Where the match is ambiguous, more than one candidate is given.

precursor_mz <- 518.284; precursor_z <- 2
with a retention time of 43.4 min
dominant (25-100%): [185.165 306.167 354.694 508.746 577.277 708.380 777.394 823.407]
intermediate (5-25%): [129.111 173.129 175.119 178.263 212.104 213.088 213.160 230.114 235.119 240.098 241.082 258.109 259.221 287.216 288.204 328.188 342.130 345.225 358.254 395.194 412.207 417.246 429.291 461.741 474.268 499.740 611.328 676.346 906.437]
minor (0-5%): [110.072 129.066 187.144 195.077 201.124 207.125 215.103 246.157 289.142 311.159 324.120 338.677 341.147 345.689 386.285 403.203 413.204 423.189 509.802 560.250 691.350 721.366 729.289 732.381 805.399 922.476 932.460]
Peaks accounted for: {"y(6) 2+": 354.694, "y(6)": 708.380, "y(7)": 823.407, "a(2)": 185.165, "y(5) 2+": 306.167, "y(4)": 474.268, "y(7) 2+": 412.207, "y(1)": 175.119, "y(5)": 611.328, "b(2)": 213.160, "b(3)": 328.188, "PH internal": 235.119, "y(8) 2+": 461.741, "y(3)": 345.225, "DP internal": 213.088, "y(8)": 922.476, "y(6)-H2O 2+": 345.689, "y(7)-H2O 2+": 403.203, "immonium H": 110.072, "y(2)": 246.157, "PH-CO internal": 207.125, "VD internal": 215.103, "y(7)-H2O": 805.399}
Top hit: LVDPHEVAR, probability 0.99
Modifications: none; Chemical formula: C45H74N14O14; Calculated monoisotopic mass: 1034.5509 Da; Bonds covered: 8 of 8; Source protein: Oxidoreductase protein (RHE_CH03703, Q2K3X8); Protein positions: 227-235; Organism: Rhizobium etli
Probable co-eluting peptide: QETVC(+57.02)EIR, 2+, precursor 517.75. Ions: b(2) 258.109, y(2) 288.204, y(3) 417.246, y(4) 577.277, y(5) 676.346, y(6) 777.394, y(7) 906.437

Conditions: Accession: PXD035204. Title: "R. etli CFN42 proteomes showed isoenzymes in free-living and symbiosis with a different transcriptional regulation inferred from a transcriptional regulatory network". Source species: Rhizobium etli CFN 42. Experimental condition: strain: CFN42; material: free-living cells; setting: free-living culture; time: 6 h growth; medium: minimal medium with ammonium chloride and succinate. The protease used was trypsin. Which instrument and fragmentation? LTQ and HCD.